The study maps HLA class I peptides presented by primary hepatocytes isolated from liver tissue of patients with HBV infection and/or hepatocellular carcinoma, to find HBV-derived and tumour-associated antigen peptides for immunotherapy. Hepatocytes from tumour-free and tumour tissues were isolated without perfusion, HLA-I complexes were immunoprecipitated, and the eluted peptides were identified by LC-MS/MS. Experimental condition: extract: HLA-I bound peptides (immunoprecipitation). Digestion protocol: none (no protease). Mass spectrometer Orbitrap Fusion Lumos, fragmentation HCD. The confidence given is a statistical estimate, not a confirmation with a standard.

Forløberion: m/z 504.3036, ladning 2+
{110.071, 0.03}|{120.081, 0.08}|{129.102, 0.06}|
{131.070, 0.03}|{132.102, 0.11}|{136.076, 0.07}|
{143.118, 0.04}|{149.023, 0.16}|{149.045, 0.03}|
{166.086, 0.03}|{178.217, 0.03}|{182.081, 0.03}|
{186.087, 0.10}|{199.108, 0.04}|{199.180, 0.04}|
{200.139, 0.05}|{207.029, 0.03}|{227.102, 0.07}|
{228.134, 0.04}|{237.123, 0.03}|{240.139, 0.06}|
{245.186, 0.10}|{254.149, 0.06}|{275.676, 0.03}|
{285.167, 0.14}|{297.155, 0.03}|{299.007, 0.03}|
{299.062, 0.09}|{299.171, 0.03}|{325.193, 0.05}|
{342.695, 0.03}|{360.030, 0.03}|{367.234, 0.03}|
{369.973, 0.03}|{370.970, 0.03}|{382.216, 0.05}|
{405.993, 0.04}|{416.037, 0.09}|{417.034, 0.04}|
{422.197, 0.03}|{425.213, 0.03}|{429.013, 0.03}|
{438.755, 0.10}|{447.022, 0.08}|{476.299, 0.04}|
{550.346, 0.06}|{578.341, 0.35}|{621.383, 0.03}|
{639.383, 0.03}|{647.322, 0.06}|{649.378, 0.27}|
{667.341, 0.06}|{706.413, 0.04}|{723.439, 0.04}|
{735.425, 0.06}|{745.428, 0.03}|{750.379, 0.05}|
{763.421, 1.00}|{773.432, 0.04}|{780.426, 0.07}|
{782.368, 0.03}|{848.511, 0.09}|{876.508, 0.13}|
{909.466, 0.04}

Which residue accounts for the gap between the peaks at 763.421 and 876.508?
The observed gap, 113.087, agrees with the residue mass of leucine or isoleucine (L/I), 113.084.

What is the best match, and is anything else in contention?
RQPPVANLI [very high]

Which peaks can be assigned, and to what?
132.102 [y1], 245.186 [y2], 723.439 [y7], 285.167 [b2], 382.216 [b3], 240.139 [b4++], 578.341 [b5], 649.378 [b6], 325.193 [b6++], 763.421 [b7], 876.508 [b8], 438.755 [b8++], 706.413 [y7-NH3], 550.346 [a5], 621.383 [a6], 735.425 [a7], 848.511 [a8], 186.087 [internal AN], 200.139 [internal NL-CO], 228.134 [internal NL], 299.171 [internal ANL]